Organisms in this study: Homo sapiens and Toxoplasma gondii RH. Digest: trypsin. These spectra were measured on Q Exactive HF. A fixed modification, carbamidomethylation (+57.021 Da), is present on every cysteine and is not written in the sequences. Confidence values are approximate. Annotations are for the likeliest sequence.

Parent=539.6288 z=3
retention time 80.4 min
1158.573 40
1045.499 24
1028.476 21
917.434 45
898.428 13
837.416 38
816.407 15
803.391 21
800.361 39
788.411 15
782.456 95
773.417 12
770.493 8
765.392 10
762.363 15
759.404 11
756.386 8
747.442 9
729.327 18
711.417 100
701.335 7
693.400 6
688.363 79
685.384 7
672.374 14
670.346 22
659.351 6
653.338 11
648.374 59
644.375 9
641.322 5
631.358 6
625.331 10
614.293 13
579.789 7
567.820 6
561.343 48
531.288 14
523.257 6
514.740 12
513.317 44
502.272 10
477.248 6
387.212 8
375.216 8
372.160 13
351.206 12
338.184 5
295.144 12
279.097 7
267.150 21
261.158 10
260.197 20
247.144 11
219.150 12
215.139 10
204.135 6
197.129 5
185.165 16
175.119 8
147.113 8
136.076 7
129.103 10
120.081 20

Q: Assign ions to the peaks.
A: [(147.113, "y1+"), (261.158, "y2+"), (688.363, "y6+"), (803.391, "y7+"), (917.434, "y8+"), (1045.499, "y9+"), (523.257, "y9++"), (1158.573, "y10+"), (579.789, "y10++"), (129.103, "y1-H2O+"), (670.346, "y6-H2O+"), (1028.476, "y9-NH3+"), (514.740, "y9-NH3++"), (185.165, "a2+"), (120.081, "immonium F")]

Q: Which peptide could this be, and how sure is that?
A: LVFVIQNDPSKDNK (near certain)

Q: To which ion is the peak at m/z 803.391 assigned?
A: Ion y7+ is the peak at m/z 803.391: the last 7 residues (DPSKDNK), charge 1+.

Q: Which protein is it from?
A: Anonymous antigen-1 (TGVEG_312630, A0A125YHE8, Toxoplasma gondii), residues 1042 to 1055 (shared; other genes: 1).